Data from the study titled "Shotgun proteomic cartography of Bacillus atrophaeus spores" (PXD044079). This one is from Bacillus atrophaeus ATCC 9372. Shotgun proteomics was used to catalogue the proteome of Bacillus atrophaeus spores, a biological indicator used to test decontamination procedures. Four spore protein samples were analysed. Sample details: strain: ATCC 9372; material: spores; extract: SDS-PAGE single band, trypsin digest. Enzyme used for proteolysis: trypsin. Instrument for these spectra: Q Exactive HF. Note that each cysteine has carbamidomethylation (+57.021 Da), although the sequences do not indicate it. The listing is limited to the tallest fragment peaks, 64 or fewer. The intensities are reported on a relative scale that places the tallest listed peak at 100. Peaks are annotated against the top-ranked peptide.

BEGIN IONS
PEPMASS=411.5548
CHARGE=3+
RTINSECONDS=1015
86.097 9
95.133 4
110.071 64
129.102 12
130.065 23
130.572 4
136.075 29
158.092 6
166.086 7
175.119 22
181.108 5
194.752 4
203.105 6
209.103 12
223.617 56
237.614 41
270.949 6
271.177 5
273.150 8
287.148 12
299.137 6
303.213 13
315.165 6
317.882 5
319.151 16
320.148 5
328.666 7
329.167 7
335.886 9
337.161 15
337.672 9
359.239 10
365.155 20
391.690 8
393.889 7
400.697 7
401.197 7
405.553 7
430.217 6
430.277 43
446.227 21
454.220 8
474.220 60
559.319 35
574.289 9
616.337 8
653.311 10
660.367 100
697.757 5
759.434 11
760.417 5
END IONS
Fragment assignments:
  175.119 y1 +R
  359.239 y3 +AL
  430.277 y4 +A
  559.319 y5 +E
  660.367 y6 +T
  759.434 y7 +V
  209.103 b2 +HA
  337.161 b3 +Q
  474.220 b4 +H
  237.614 b4 2+
  287.148 b5 2+ +V
  337.672 b6 2+ +T
  158.092 y1-NH3
  271.177 y2-NH3
  319.151 b3-H2O
  328.666 b6-H2O 2+
  181.108 a2
  446.227 a4
  405.553 prec-H2O 3+
  86.097 immonium L/I
  110.071 immonium H
Match: HAQHVTEAALR (99%)
PTMs: none; Formula: C52H85N19O16; Precursor error: +0.3 ppm; Intensity explained: 62%; Bonds covered: 8 of 10; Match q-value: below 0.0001; Protein's organism: Bacillus atrophaeus; Neutral mass: 1231.643 Da